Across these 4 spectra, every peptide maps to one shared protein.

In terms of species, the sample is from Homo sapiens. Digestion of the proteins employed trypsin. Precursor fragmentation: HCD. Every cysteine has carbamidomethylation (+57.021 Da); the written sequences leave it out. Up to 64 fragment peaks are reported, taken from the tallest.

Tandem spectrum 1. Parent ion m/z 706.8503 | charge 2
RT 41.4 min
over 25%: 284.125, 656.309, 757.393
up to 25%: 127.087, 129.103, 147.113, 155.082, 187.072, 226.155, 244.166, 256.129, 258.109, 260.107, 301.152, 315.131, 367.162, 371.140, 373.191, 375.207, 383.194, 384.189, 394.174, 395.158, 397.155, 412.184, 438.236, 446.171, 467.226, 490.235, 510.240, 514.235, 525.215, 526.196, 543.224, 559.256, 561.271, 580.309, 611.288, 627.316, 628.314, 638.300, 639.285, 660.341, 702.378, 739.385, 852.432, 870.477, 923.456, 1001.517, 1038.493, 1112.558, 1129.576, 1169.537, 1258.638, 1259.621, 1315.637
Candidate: PGEQMIPVADMPK [confident]
Annotated peaks: 757.393: y7; 656.309: b6; 284.125: b3; 870.477: y8; 543.224: b5; 244.166: y2; 375.207: y3; 412.184: b4; 1001.517: y9; 628.314: a6; 514.235: int(PVADM); 155.082: b2; 1038.493: b10; 526.196: b5-NH3; 561.271: y5; 383.194: int(PVAD); 1129.576: y10; 373.191: int(QMI); 490.235: y4; 1169.537: b11; 226.155: y2-H2O; 1315.637: y12; 639.285: b6-NH3; 129.103: y1-H2O; 256.129: a3; 1112.558: y10-NH3; 395.158: b4-NH3; 638.300: b6-H2O; 147.113: y1; 258.109: int(EQ); 739.385: y7-H2O; 525.215: b5-H2O; 384.189: a4; 852.432: b8; 315.131: int(GEQ); 611.288: int(PVADMP); 187.072: int(GE); 127.087: a2; 660.341: y6; 394.174: b4-H2O; 260.107: int(QM); 446.171: int(GEQM)

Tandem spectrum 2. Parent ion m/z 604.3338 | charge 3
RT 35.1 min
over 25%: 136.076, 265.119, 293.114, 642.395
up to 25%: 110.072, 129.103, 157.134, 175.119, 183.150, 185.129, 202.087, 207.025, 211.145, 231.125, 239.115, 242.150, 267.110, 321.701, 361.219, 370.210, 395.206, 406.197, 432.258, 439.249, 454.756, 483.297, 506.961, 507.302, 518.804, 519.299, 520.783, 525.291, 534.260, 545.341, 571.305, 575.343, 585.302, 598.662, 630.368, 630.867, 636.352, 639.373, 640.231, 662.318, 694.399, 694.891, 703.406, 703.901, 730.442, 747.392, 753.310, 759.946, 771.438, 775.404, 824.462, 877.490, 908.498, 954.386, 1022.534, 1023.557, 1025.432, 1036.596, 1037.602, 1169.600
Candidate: YELQQIKHEPIASVR [confident]
Annotated peaks: 642.395: y6; 293.114: b2; 265.119: a2; 136.076: immonium Y; 759.946: y13 2+; 585.302: b9 2+; 432.258: y4; 321.701: y6 2+; 908.498: y8; 1169.600: b9; 771.438: y7; 545.341: y5; 175.119: y1; 406.197: b3; 242.150: int(LQ); 824.462: y14 2+; 183.150: int(PI-CO); 1022.534: b8-H2O; 506.961: y13 3+; 694.891: y12-NH3 2+; 370.210: int(LQQ); 361.219: y3; 630.867: y11-NH3 2+; 775.404: b6; 454.756: y8 2+; 267.110: int(HE); 639.373: y11 2+; 507.302: int(QIKH); 211.145: int(PI); 185.129: int(IA); 703.406: y12 2+; 483.297: int(LQQI); 534.260: b4; 157.134: int(IA-CO); 694.399: y12-H2O 2+; 662.318: b5; 395.206: int(KHE); 630.368: y11-H2O 2+; 110.072: immonium H; 518.804: y9 2+; 598.662: parent-NH3 3+; 1037.602: y9 13C; 1036.596: y9; 575.343: y10 2+; 520.783: b8 2+; 239.115: int(HE-CO)

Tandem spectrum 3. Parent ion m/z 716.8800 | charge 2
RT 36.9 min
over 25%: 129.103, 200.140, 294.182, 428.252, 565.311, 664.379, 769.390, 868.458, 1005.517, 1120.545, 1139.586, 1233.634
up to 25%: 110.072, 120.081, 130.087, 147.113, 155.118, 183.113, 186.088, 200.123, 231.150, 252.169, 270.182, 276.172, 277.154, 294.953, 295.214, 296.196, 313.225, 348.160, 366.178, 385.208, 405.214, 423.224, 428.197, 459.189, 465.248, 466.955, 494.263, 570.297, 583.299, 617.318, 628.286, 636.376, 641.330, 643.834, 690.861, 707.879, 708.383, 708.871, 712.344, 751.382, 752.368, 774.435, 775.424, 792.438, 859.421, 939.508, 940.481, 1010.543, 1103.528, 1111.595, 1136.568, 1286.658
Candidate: AKLDHVQFAEFK [fairly confident]
Annotated peaks: 294.182: y2; 129.103: y1-H2O; 1139.586: b10; 1005.517: y8; 428.252: b4; 200.140: b2; 664.379: b6; 1120.545: y9; 868.458: y7; 769.390: y6; 1233.634: y10; 565.311: b5; 147.113: y1; 641.330: y5; 494.263: y4; 130.087: y1-NH3; 1286.658: b11; 295.214: b3-H2O; 276.172: y2-H2O; 792.438: b7; 313.225: b3; 1010.543: b9; 423.224: y3; 405.214: y3-H2O; 120.081: immonium F; 752.368: y6-NH3; 617.318: y10 2+; 708.383: parent-H2O 2+ 13C; 939.508: b8; 707.879: parent-H2O 2+; 751.382: y6-H2O; 366.178: int(LDH); 465.248: int(LDHV); 183.113: b2-NH3; 110.072: immonium H; 643.834: b11 2+; 570.297: b10 2+; 1111.595: a10; 1103.528: y9-NH3; 277.154: y2-NH3; 296.196: b3-NH3

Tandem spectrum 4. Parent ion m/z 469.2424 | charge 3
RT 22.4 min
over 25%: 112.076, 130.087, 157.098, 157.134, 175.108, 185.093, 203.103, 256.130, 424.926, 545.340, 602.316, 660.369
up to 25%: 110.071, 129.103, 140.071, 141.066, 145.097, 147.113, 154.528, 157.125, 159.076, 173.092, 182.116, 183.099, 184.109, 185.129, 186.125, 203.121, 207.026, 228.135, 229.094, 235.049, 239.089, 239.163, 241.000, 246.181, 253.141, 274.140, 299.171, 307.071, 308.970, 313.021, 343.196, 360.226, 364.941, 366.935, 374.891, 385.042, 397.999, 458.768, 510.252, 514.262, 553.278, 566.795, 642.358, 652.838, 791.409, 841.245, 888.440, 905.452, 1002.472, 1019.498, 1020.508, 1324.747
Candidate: TTALNNMDGKNVK [confident]
Annotated peaks: 130.087: y1-NH3; 175.108: a2; 203.103: b2; 660.369: y6; 185.093: b2-H2O; 157.134: int(AL-CO); 545.340: y5; 602.316: y11 2+; 256.130: b3-H2O; 147.113: y1; 129.103: y1-H2O; 360.226: y3; 791.409: y7; 185.129: int(AL); 905.452: y8; 642.358: y6-H2O; 510.252: y9 2+; 1019.498: y9; 652.838: y12 2+; 145.097: int(TA-CO); 228.135: int(LN); 1002.472: y9-NH3; 229.094: int(NN); 173.092: int(TA); 299.171: int(ALN); 274.140: b3; 566.795: y10 2+; 246.181: y2; 343.196: y3-NH3; 186.125: int(GK)

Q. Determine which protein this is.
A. Lysine-specific demethylase RSBN1L (RSBN1L, Q6PCB5).

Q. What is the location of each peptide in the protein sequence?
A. PGEQMIPVADMPK (523-535), YELQQIKHEPIASVR (747-761), TTALNNMDGKNVK (775-787), AKLDHVQFAEFK (788-799).

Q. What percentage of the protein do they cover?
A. 53 of 846 residues (6%).